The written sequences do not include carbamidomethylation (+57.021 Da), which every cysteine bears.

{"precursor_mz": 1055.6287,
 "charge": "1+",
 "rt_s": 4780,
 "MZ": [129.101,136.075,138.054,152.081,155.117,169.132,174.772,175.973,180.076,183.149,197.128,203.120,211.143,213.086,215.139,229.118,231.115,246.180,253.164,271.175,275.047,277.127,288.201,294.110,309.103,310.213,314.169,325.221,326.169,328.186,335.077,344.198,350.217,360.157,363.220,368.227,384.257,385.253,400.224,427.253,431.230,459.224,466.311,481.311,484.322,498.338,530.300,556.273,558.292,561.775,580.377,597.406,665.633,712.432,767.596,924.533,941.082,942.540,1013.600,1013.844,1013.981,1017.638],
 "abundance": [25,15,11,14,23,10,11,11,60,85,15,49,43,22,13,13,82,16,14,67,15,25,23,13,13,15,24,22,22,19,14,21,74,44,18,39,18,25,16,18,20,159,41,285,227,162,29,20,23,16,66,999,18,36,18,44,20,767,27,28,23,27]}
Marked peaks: {"288.20": "y2 +RL", "498.34": "y4 +PI", "597.41": "y5 +V", "712.43": "y6 +D", "231.12": "b2 +VM", "344.20": "b3 +L", "459.22": "b4 +D", "558.29": "b5 +V", "924.53": "b8 +PIR", "481.31": "y4-17", "580.38": "y5-17", "203.12": "a2", "431.23": "a4", "530.30": "a5", "169.13": "int. VP-28", "183.15": "int. PI-28", "197.13": "int. VP", "211.14": "int. PI", "229.12": "int. LD", "310.21": "int. VPI", "328.19": "int. LDV", "360.16": "int. MLD", "466.31": "int. VPIR"}
Match: VMLDVPIRL
Estimated probability: 99%
Modified residues: none | Calculated mass: 1054.6209 Da | Explained intensity: 55% | Measured neutral mass: 1054.621 Da

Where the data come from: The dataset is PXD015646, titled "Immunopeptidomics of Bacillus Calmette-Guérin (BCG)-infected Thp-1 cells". The sample: organism: Homo sapiens infected with Mycobacterium bovis BCG; strain: THP-1; material: macrophage-like cells (PMA-differentiated); treatment: infection with BCG-GFP; extract: HLA class I-bound peptides (W6/32 immunoprecipitation); fraction: pooled even HPLC fractions. These peptides were analyzed without prior protease digestion. The instrument used was Orbitrap Fusion Lumos.